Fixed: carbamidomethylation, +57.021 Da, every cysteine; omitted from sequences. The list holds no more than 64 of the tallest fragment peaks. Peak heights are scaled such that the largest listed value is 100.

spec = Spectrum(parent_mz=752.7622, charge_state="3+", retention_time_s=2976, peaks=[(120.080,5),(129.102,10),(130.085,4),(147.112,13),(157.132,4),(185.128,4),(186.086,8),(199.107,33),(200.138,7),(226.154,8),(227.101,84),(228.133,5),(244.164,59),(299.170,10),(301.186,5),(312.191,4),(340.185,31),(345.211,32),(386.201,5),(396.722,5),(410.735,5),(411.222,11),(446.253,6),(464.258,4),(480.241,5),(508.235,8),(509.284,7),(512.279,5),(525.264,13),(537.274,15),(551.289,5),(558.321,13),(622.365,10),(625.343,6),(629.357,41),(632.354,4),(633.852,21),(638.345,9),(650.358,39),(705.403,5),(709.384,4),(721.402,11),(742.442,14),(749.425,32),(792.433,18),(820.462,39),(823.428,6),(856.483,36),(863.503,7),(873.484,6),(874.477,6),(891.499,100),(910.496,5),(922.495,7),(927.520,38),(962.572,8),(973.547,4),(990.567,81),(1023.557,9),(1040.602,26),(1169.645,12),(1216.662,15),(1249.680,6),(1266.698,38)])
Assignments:
- y1 +K, 147.112
- y2 +P, 244.164
- y3 +T, 345.211
- y5 +NV, 558.321
- y6 +A, 629.357
- y7 +I, 742.442
- y8 +N, 856.483
- y9 +A, 927.520
- y10 +L, 1040.602
- y11 +E, 1169.645
- y12 +P, 1266.698
- y12^2, 633.852
- b5, 537.274
- b6 +L, 650.358
- b7 +V, 749.425
- b8 +A, 820.462
- b8^2, 410.735
- b9 +A, 891.499
- b9^2, 446.253
- b10 +V, 990.567
- b12 +PE, 1216.662
- y1-H2O, 129.102
- y1-NH3, 130.085
- y2-H2O, 226.154
- y9-NH3, 910.496
- y12-NH3, 1249.680
- y12-NH3^2, 625.343
- b9-H2O, 873.484
- b9-NH3, 874.477
- b10-NH3, 973.547
- a6, 622.365
- a9, 863.503
- a10, 962.572
- internal LA-CO, 157.132
- internal LA, 185.128
- internal AN, 186.086
- internal TP, 199.107
- internal NI-CO, 200.138
- internal PE, 227.101
- internal NI, 228.133
- internal LAN, 299.170
- internal PEL, 340.185
- internal ANVT, 386.201
- internal PELA, 411.222
- internal VNHL, 464.258
- internal PELAN, 525.264
- internal PELANI, 638.345
Match: VSVNHLVAAVPELANIANVTPK
Match confidence: near certain
Intensity explained: 90%; Backbone bonds with an ion: 16 of 21; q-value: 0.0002; Observed mass: 2255.265 Da

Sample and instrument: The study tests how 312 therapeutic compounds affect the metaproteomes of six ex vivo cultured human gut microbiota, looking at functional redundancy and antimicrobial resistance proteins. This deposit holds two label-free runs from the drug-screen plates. Conditions of this sample: organism: human gut metagenome; material: feces (ex vivo cultured gut microbiota). Cleaved with trypsin. Fragmentation by HCD; spectra measured on Orbitrap Exploris 480.